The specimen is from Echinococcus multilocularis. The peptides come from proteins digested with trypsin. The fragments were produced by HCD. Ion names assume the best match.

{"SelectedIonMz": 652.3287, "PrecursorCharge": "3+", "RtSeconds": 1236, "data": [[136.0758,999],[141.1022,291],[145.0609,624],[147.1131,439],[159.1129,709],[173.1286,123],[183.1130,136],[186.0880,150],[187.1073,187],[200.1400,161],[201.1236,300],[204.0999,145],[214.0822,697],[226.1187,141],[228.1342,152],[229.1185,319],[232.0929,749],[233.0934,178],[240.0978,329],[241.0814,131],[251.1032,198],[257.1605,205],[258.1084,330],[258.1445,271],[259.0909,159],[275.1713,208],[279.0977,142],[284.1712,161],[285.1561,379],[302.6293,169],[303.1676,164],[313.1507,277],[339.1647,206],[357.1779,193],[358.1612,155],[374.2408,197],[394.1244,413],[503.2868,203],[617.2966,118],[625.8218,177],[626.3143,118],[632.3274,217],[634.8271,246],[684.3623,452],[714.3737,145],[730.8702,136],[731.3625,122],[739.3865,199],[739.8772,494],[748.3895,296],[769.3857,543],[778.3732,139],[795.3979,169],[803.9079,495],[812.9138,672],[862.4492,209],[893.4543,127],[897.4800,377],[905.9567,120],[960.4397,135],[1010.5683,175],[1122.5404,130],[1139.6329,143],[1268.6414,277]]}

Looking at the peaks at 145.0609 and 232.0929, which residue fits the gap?
The interval measures 87.0320 and matches serine (S), residue mass 87.0320.

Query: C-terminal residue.
The residue is lysine (K).

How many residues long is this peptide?
A total of 17 residues.

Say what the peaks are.
y1 147.1131, y2 275.1713, y3 374.2408, y4 503.2868, y5 632.3274, y6 769.3857, y7 897.4800, y8 1010.5683, y10 1268.6414, y10++ 634.8271, y11++ 684.3623, y12++ 748.3895, y13++ 812.9138, y14++ 862.4492, y15++ 905.9567, b2 145.0609, b3 232.0929, y2-H2O 257.1605, y2-NH3 258.1445, y10-H2O++ 625.8218, y10-NH3++ 626.3143, y12-H2O++ 739.3865, y12-NH3++ 739.8772, y13-H2O++ 803.9079, b3-H2O 214.0822, b4-H2O 313.1507, a3 204.0999, int SV-CO 159.1129, int SV 187.1073, int QV-CO 200.1400, int VE-CO 201.1236, int QV 228.1342, int VE 229.1185, int EQ-H2O 240.0978, int EE-H2O 241.0814, int EQ 258.1084, int EE 259.0909, int VEQ-H2O 339.1647, int VEQ 357.1779, int VEE 358.1612, b3 M+1 233.0934

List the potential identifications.
1. SGSVEQVEEIKHEEVQK - secure, 99%

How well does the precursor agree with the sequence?
The theoretical value, m/z 652.3287, yields a relative error of 0.0 ppm.